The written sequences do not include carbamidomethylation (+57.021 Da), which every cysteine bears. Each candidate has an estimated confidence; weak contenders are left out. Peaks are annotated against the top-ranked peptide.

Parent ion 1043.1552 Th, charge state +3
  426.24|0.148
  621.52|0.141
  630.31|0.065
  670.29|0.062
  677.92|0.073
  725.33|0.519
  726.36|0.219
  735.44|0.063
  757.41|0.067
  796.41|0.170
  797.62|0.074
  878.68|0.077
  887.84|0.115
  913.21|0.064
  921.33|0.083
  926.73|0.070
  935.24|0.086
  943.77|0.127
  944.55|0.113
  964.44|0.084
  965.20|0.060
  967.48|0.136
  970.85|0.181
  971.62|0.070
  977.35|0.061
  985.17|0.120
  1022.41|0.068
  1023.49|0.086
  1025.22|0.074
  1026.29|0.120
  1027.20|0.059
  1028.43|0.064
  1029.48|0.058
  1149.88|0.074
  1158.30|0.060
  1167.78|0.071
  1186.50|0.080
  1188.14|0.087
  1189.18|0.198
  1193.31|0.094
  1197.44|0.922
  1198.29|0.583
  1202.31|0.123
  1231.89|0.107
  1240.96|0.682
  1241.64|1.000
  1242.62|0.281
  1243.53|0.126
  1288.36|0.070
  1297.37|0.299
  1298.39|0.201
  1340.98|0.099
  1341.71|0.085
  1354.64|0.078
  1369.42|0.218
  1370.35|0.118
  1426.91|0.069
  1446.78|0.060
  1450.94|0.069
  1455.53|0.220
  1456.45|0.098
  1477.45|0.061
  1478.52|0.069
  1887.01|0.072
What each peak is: 426.24: y_3+ +NHR, 725.33: y_6+ +PSD, 796.41: y_7+ +A, 1241.64: y_11+, 621.52: y_11++, 1354.64: y_12+ +L, 677.92: y_12++, 921.33: y_16++, 985.17: y_17++ +Q, 1197.44: y_21++, 1240.96: y_22++ +S, 1297.37: y_23++ +L, 1340.98: y_24++ +S, 1369.42: y_25++ +G, 913.21: y_25+++, 1426.91: y_26++ +D, 1455.53: y_27++ +G, 970.85: y_27+++, 735.44: b_8+, 887.84: b_17++, 1887.01: b_18+ +L, 1202.31: b_23++, 1477.45: b_28++, 1188.14: y_21-H2O++, 1288.36: y_23-H2O++, 630.31: b_7-H2O+, 1028.43: b_11-H2O+, 935.24: b_18-H2O++, 1193.31: b_23-H2O++, 726.36: y_6+ iso1, 1242.62: y_11+ iso1
Leading candidate: SMGDGSLSPTIIQSTFELPSNFAPSDNHR with a sodium ion in place of a proton (+21.982 Da) (unlocalised) - 90%
Species: Trypanosoma brucei | Precursor neutral mass: 3126.444 Da

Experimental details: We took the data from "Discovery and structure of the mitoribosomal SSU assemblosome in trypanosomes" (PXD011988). Sample: Trypanosoma brucei brucei TREU927. Sample details: strain: TREU927; material: affinity-purified mitoribosomal small subunit assembly intermediate. Digestion enzyme: trypsin. Analysis was carried out on LTQ Orbitrap Elite. Low-resolution MS/MS; allow 0.5 m/z on fragment masses.